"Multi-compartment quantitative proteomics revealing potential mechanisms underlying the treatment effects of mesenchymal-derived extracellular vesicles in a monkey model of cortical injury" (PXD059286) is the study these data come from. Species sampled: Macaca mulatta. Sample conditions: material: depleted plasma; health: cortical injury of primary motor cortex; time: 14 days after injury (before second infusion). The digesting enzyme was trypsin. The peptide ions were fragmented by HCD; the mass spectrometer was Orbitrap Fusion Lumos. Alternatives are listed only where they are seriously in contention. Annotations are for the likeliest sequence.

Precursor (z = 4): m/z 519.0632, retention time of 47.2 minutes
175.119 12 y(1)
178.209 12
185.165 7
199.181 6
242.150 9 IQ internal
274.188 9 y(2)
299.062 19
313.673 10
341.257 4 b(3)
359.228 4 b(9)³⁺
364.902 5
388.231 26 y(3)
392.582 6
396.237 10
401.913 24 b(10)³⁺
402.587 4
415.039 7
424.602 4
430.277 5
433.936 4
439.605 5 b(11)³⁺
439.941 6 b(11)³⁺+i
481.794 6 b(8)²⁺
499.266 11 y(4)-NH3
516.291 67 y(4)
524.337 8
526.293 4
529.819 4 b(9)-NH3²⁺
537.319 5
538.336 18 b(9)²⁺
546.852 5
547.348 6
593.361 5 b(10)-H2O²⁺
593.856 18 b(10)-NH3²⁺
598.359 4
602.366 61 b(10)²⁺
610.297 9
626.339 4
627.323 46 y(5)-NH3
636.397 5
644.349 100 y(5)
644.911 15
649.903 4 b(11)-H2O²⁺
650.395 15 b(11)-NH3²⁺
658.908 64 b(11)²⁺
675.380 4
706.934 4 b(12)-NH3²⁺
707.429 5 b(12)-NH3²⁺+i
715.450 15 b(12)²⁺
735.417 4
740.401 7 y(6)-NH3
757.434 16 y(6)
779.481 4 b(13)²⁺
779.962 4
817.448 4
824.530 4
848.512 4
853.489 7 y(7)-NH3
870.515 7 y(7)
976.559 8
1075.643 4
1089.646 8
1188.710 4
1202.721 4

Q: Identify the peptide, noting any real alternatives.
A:
* KVIEKVQHIQLLQQNVR (secure)

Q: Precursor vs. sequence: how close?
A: The expected m/z is 519.0627, making the error +0.9 ppm.

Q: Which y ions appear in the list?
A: y1, y2, y3, y4, y5, y6 and y7.